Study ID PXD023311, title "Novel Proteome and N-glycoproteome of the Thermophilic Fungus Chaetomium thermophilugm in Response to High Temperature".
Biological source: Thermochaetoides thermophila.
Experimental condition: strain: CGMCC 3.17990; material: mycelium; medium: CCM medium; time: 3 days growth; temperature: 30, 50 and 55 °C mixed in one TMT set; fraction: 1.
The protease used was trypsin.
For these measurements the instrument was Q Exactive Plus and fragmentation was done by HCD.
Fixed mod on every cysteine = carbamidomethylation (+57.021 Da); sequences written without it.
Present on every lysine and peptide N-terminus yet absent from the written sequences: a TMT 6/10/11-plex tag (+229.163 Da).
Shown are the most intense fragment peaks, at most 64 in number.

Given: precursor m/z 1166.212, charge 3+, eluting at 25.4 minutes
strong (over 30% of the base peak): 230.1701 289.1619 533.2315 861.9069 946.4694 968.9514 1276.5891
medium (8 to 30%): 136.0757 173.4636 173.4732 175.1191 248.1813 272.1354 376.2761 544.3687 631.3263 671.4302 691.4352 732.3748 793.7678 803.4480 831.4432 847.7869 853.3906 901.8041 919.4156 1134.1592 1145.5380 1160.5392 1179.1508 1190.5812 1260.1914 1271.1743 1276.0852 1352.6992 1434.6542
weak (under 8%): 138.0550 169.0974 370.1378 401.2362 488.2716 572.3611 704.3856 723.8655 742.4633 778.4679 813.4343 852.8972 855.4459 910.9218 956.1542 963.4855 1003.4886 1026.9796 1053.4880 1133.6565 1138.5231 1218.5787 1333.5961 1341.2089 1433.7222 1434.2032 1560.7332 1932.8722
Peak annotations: 175.12 y1 +R | 289.16 y2 +N | 533.23 y4 +ED | 1145.54 y10 | 861.91 y15++ | 919.42 y16++ +N(+0.98) | 968.95 y17++ +V | 1276.09 y23++ | 1333.60 y24++ +N(+0.98) | 401.24 b2 +GN | 631.33 b4 +TE | 732.37 b5 +T | 831.44 b6 +V | 946.47 b7 +N(+0.98) | 1003.49 b8 +G | 1218.58 b10 +NT | 1560.73 b13 +NLD | 272.14 y2-NH3 | 852.90 y15-H2O++ | 853.39 y15-NH3++ | 813.43 b6-H2O | 803.45 a6 | 1190.58 a10 | 1160.54 precursor-NH3+++ | 136.08 imm Y | 230.17 cleaved tag | 1276.59 y23++ 13C
Best match: GNTETVN(+0.98)GNTNLDVN(+0.98)GNSYRPSSILDEDNR [probable, 90%]
Modified residues: deamidation on N7 and deamidation on N15; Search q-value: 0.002; Taxon: Chaetomium thermophilum; Precursor neutral mass: 3495.614 Da; Order taken from the database: G1-N2, T3-E4, N9-T10, N11-D13, G16-R20, P21-D26, E27-D28